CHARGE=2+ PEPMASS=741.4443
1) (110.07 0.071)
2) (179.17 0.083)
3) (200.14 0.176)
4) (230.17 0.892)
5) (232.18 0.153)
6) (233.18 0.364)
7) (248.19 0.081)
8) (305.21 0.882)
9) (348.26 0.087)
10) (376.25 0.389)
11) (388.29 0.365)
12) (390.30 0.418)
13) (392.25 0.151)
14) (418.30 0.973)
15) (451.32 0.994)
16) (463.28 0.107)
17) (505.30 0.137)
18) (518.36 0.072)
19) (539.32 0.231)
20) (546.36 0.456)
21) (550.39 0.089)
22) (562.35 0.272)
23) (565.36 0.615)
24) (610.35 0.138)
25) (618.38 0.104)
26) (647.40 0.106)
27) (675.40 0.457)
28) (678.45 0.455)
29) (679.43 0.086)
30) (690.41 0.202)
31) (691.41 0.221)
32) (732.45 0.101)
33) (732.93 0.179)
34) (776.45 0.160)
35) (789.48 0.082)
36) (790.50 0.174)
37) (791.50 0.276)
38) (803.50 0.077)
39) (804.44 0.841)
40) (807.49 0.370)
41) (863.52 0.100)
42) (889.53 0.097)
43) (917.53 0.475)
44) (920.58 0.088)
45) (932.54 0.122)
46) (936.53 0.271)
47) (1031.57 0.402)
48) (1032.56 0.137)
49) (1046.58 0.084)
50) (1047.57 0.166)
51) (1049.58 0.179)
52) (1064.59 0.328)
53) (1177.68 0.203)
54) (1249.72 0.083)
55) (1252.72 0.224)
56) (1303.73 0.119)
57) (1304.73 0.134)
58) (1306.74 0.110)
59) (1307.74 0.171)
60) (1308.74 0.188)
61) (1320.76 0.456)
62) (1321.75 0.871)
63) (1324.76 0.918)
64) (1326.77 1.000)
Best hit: [TMTpro]-LQEELNK[TMTpro] (50%); else [TMTpro]-IQEELNK[TMTpro] (45%)
The I/L forms fit the peaks equally well.
Measured neutral mass: 1480.874 Da
Identified fragments, taking the likeliest candidate: 305.21 (whole tag) | 390.30 (a(1)+) | 418.30 (b(1)+) | 451.32 (y(1)+) | 518.36 (a(2)+) | 546.36 (b(2)+) | 565.36 (y(2)+) | 647.40 (a(3)+) | 675.40 (b(3)+) | 678.45 (y(3)+) | 732.45 (precursor-H2O++) | 732.93 (precursor-NH3++) | 776.45 (a(4)+) | 789.48 (y(4)-H2O+) | 804.44 (b(4)+) | 807.49 (y(4)+) | 889.53 (a(5)+) | 917.53 (b(5)+) | 936.53 (y(5)+) | 1031.57 (b(6)+) | 1046.58 (y(6)-H2O+) | 1047.57 (y(6)-NH3+) | 1064.59 (y(6)+)

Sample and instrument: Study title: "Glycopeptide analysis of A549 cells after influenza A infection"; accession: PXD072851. Conditions of this sample: organism: Homo sapiens; influenza A virus; strain: A549; material: cells; fraction: F13. Enzyme: trypsin. Fragmentation method: HCD.